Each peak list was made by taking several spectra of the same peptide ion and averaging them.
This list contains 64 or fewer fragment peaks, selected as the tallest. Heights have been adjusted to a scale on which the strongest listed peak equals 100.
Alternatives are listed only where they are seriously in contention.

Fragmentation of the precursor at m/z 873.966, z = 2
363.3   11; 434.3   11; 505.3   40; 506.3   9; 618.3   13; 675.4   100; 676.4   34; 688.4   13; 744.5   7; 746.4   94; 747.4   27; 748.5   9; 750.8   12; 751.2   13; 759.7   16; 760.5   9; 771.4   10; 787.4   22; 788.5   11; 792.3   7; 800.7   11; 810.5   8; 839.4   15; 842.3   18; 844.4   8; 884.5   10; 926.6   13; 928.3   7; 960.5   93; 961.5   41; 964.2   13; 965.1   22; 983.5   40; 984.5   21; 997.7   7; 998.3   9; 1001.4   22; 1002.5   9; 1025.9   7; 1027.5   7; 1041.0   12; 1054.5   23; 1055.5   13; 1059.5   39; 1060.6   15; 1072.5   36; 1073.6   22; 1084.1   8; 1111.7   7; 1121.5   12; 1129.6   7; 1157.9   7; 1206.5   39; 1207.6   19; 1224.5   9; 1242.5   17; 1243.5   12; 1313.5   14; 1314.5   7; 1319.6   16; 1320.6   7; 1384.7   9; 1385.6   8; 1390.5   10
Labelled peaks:
363.3	y3 +GMR
434.3	y4 +A
505.3	y5 +A
618.3	y6 +I
675.4	y7 +G
746.4	y8 +A
960.5	y10 +TI
1059.5	y11 +V
1206.5	y12 +M[+15.9949]
1319.6	y13 +L
1390.5	y14 +A
688.4	b6
787.4	b7 +V
1001.4	b9 +TI
1072.5	b10 +A
1129.6	b11 +G
1242.5	b12 +I
1313.5	b13 +A
1384.7	b14 +A
842.3	y9-NH3
983.5	b9-H2O
1054.5	b10-H2O
1111.7	b11-H2O
1224.5	b12-H2O
506.3	y5 iso1
676.4	y7 iso1
747.4	y8 iso1
788.5	b7 iso1
961.5	y10 iso1
984.5	b9-H2O iso1
1002.5	b9 iso1
1060.6	y11 iso1
1073.6	b10 iso1
1207.6	y12 iso1
1243.5	b12 iso1
1314.5	b13 iso1
1320.6	y13 iso1
1385.6	b14 iso1
Best candidate: VEQALM[+15.9949]VTIAGIAAGMR
Chance of being right: 99%
Also possible: none
Monoisotopic mass: 1745.9168 Da
Matched intensity: 78%
Bonds covered: 11 of 16
Protein: Phosphoenolpyruvate carboxylase (ppc, P00864)

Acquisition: This one is from Escherichia coli. Precursors were fragmented using CID. MS2 resolution: low (0.5 m/z tolerance).